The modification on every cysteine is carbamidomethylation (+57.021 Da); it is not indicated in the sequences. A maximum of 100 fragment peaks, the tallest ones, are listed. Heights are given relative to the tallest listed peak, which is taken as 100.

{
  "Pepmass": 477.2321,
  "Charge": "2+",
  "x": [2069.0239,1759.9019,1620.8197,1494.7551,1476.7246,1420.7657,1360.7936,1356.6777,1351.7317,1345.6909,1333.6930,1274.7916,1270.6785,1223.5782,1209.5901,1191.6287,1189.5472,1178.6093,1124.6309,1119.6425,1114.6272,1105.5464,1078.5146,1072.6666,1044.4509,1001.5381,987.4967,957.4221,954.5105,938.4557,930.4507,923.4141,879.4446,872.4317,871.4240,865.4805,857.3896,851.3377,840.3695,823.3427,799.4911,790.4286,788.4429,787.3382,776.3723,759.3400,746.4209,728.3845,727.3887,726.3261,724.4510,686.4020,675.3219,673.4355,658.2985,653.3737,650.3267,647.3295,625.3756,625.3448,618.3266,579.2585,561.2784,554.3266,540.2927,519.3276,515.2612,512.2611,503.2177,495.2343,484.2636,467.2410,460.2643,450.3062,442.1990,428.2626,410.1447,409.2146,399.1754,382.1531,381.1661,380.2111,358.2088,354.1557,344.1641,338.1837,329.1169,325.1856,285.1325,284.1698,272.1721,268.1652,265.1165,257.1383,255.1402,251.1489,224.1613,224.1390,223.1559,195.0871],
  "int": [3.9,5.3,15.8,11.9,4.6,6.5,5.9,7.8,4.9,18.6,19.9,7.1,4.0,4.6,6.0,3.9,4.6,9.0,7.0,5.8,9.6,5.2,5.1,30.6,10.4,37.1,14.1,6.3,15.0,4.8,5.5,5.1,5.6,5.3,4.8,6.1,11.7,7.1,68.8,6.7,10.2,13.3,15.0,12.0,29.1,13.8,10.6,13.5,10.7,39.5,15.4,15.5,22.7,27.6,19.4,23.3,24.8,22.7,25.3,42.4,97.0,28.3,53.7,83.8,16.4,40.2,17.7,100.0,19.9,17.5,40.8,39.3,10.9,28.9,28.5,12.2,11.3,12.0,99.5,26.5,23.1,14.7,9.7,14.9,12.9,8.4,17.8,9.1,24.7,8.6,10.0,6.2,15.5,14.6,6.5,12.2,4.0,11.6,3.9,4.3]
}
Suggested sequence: LNFHLYM[Oxidation]
How sure: 99%
PTMs: oxidation on M7
Error: +2.1 ppm
Intensity explained: 25%
Bond coverage: 5 of 6
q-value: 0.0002
From protein: Bystin (Bysl, O54825)
Residues: 267-273
Cleavage: one end was not made by the enzyme
Order not fixed by the main ion series: Y6-M7
Interpreted peaks: 265.1165 is y2-CH4SO, 329.1169 is y2, 442.1990 is y3, 484.2636 is a4, 495.2343 is b4-NH3, 512.2611 is b4, 515.2612 is y4-CH4SO, 579.2585 is y4, 625.3448 is b5, 726.3261 is y5, 776.3723 is y6-CH4SO, 823.3427 is y6-NH3, 840.3695 is y6

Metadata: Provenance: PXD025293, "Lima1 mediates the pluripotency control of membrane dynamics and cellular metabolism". Species sampled: Mus musculus. Conditions of this sample: treatment: proximity-dependent biotinylation of Lima1 interactors; extract: anti-biotin antibody enrichment of biotinylated peptides. Digestion of the proteins employed trypsin. Data acquired on timsTOF Pro. Note that fragments of known charge are reported as if singly charged.